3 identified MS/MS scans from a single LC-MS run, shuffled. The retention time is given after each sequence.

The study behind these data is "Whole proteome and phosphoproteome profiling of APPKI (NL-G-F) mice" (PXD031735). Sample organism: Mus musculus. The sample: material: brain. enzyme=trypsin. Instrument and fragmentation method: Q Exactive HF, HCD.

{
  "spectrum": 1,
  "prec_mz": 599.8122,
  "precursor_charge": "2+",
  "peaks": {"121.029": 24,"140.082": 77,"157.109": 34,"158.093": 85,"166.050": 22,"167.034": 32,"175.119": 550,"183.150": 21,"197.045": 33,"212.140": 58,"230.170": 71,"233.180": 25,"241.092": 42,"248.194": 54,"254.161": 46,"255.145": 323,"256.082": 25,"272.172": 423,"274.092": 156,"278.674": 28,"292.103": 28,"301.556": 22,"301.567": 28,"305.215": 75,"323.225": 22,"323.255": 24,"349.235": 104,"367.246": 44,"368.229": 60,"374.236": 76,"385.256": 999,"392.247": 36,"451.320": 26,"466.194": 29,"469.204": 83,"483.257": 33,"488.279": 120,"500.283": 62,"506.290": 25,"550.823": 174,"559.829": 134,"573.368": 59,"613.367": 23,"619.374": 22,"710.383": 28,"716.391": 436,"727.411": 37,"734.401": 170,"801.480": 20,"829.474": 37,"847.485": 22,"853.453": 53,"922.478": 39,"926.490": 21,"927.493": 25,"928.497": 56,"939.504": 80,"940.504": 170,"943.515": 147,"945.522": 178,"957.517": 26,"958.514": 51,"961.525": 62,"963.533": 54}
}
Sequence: [TMTpro]-S[Phospho]NIDIPR, 0.99
Ion assignments: 175.12 y1; 272.17 y2; 385.26 y3; 500.28 y4; 613.37 y5; 727.41 y6; 157.11 y1-H2O; 158.09 y1-NH3; 254.16 y2-H2O; 255.15 y2-NH3; 367.25 y3-H2O; 368.23 y3-NH3; 483.26 y4-NH3; 710.38 y6-NH3; 488.28 b2-H3PO4; 716.39 b4-H3PO4; 829.47 b5-H3PO4; 550.82 parent-H3PO4++; 305.22 tag ion
Recorded at 48.2 min

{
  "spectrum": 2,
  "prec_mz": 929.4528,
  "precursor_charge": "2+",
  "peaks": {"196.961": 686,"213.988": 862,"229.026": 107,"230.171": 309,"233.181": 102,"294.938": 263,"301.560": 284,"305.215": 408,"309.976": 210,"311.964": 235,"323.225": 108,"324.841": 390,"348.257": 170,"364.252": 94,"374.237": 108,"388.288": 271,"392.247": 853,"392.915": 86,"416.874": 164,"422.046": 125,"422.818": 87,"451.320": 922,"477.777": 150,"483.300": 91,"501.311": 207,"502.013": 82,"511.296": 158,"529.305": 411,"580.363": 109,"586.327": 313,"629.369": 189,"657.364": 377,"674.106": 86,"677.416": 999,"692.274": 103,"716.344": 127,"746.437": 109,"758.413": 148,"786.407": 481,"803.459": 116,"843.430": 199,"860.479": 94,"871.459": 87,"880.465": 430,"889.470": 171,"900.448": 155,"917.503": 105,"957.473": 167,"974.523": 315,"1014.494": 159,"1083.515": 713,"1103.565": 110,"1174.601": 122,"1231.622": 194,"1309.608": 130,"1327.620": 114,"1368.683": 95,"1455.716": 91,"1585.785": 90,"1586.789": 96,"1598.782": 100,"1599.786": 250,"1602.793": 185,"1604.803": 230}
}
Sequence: [TMTpro]-SHGAEGGGGS[Phospho]PEK[TMTpro], 0.99
Ion assignments: 451.32 y1; 580.36 y2; 677.42 y3; 392.25 b1; 529.31 b2; 586.33 b3; 657.36 b4; 786.41 b5; 843.43 b6; 900.45 b7; 957.47 b8; 1014.49 b9; 746.44 y4-H3PO4; 803.46 y5-H3PO4; 860.48 y6-H3PO4; 917.50 y7-H3PO4; 974.52 y8-H3PO4; 1103.57 y9-H3PO4; 1174.60 y10-H3PO4; 1231.62 y11-H3PO4; 1368.68 y12-H3PO4; 511.30 b2-H2O; 1083.52 b10-H3PO4; 1309.61 b12-H3PO4; 364.25 a1; 501.31 a2; 629.37 a4; 758.41 a5; 880.47 parent-H3PO4++; 305.22 tag ion
Recorded at 11.9 min

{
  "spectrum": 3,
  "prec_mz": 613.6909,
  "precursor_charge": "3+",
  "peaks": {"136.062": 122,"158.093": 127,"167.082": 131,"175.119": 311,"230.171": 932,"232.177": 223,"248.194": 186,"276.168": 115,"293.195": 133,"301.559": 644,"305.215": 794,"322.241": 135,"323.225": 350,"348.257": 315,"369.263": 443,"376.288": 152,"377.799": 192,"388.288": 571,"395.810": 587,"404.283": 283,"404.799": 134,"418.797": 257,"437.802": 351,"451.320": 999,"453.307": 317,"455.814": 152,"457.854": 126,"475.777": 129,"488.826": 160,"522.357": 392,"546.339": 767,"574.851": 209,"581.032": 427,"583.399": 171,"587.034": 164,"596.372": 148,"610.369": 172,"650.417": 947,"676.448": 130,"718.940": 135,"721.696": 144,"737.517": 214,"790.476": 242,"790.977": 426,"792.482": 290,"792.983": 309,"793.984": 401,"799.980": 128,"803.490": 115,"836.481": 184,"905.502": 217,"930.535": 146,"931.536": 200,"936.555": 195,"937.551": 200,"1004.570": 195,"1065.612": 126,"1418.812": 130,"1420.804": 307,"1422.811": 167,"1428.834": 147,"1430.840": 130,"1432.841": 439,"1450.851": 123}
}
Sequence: [TMTpro]-K[TMTpro]VS[Phospho]ADGAAK[TMTpro], 0.99
Ion assignments: 451.32 y1; 522.36 y2; 650.42 y4; 836.48 y6; 737.52 b1; 369.26 b1++; 418.80 b2++; 905.50 y7-H3PO4; 1004.57 y8-H3PO4; 453.31 b3-H3PO4++; 488.83 b4-H3PO4++; 546.34 b5-H3PO4++; 574.85 b6-H3PO4++; 610.37 b7-H3PO4++; 581.03 parent-H3PO4+++; 305.22 tag ion
Recorded at 31.1 min